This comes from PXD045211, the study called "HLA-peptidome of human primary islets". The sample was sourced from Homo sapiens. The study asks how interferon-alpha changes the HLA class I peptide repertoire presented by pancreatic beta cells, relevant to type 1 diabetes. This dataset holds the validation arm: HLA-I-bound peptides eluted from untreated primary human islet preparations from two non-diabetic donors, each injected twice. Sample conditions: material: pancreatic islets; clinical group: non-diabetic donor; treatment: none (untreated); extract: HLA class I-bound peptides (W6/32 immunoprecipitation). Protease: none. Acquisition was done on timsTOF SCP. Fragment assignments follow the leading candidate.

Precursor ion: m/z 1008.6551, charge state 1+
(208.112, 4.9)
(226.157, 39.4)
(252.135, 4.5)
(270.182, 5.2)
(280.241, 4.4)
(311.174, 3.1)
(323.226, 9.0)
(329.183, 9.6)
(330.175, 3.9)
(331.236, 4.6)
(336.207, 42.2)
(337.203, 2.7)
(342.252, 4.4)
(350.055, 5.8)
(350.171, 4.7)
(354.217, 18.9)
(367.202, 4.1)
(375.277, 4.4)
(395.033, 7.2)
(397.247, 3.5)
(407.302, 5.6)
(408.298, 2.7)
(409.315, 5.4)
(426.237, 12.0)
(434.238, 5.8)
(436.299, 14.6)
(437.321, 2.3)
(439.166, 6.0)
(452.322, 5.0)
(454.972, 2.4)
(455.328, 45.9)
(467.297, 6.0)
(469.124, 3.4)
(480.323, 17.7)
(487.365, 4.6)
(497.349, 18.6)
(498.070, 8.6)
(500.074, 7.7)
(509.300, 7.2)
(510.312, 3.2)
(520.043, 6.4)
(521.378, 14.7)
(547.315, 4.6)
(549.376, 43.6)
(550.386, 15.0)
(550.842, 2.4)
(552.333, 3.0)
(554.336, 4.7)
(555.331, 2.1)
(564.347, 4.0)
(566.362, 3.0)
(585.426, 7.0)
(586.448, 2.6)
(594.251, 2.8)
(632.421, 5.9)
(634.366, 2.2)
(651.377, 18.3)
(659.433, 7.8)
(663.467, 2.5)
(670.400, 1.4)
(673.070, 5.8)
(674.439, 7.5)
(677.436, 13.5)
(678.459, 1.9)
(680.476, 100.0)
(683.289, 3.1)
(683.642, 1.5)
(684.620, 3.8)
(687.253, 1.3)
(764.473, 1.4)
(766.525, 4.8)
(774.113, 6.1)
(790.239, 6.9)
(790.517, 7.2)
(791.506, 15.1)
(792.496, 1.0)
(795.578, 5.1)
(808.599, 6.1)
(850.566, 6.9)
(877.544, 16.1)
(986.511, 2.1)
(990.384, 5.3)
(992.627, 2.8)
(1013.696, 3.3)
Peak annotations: {"455.328": "y4", "680.476": "y6 +PK", "329.183": "b3 +SIQ", "426.237": "b4 +P", "554.336": "b5 +K", "651.377": "b6 +P", "764.473": "b7 +L", "877.544": "b8 +L", "437.321": "y4-18", "791.506": "y7-17", "634.366": "b6-17", "354.217": "QPK internal", "436.299": "PKPL internal", "452.322": "KPLL internal", "467.297": "IQPK internal", "549.376": "PKPLL internal", "550.386": "PKPLL internal+i", "555.331": "b5+i", "792.496": "y7-17+i"}
Candidate sequences:
  SIQPKPLLL [near certain]
Modifications: none; Monoisotopic mass: 1007.6379 Da; Intensity explained: 44%; Bond coverage: 6 of 8; From protein: Cyclic AMP-dependent transcription factor ATF-6 alpha (ATF6, P18850); Species: Homo sapiens